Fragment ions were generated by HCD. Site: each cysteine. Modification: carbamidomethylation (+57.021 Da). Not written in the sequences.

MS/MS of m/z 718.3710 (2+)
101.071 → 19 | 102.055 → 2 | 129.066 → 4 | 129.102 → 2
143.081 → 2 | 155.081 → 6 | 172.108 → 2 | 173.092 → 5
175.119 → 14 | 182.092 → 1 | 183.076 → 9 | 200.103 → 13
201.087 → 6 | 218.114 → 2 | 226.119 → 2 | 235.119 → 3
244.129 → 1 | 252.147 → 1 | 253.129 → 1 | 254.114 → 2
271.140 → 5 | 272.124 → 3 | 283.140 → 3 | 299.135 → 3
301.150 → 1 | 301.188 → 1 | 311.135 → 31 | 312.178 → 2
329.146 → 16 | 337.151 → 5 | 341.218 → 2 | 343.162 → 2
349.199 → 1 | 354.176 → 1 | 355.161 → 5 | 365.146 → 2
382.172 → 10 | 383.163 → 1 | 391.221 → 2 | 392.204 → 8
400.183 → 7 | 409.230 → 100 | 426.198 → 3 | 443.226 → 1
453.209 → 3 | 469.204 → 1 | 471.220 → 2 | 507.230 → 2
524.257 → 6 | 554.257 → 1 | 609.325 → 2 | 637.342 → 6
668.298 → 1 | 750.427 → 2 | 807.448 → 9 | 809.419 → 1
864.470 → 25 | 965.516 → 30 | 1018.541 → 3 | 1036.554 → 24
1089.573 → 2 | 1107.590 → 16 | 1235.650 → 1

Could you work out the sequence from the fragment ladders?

Charge 2+ and m/z 718.3710 put the neutral mass of the precursor at 1434.727 Da.

y series, C-terminal residue first, counted from water plus a proton (19.018):
y1 175.119: +156.101 = R
y2 312.178: +137.059 = H
y3 409.230: +97.052 = P
y4 524.257: +115.027 = D
y5 637.342: +113.085 = L/I
y6 750.427: +113.085 = L/I
y7 807.448: +57.021 = G
y8 864.470: +57.022 = G
y9 965.516: +101.046 = T
y10 1036.554: +71.038 = A
y11 1107.590: +71.036 = A
y12 1235.650: +128.060 = Q
Between the last y ion and the whole peptide (MH+): 200.08 = a gap (could be A + E, in either order)

b ladder from the N-terminus, baseline proton = 1.007:
b2 201.087: +200.080 = a gap (could be A + E, in either order)
b3 329.146: +128.059 = Q
b4 400.183: +71.037 = A
b5 471.220: +71.037 = A

Sequence with mass gaps: <200.080>QAATGGLLDPHR. Read L as L or I.

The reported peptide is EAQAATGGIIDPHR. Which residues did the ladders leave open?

200.080: EA, 200.080 by calculation
Whole peptide: calculated 1434.722 Da, measured 1434.727.

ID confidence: firm
Peaks accounted for: 175.119: y_1, 312.178: y_2, 409.230: y_3, 524.257: y_4, 637.342: y_5, 750.427: y_6, 807.448: y_7, 864.470: y_8, 965.516: y_9, 1036.554: y_10, 1107.590: y_11, 1235.650: y_12, 201.087: b_2, 329.146: b_3, 400.183: b_4, 471.220: b_5, 391.221: y_3-18, 392.204: y_3-17, 507.230: y_4-17, 1018.541: y_10-18, 1089.573: y_11-18, 609.325: y_12-18^2, 183.076: b_2-18, 311.135: b_3-18, 382.172: b_4-18, 453.209: b_5-18, 554.257: b_6-18, 668.298: b_8-18, 102.055: a_1, 173.092: a_2, 301.150: a_3, 443.226: a_5, 143.081: int. AA, 172.108: int. AQ-28, 200.103: int. AQ, 226.119: int. AAT-18, 235.119: int. PH, 244.129: int. AAT, 271.140: int. AQA, 341.218: int. GGII, 101.071: immonium Q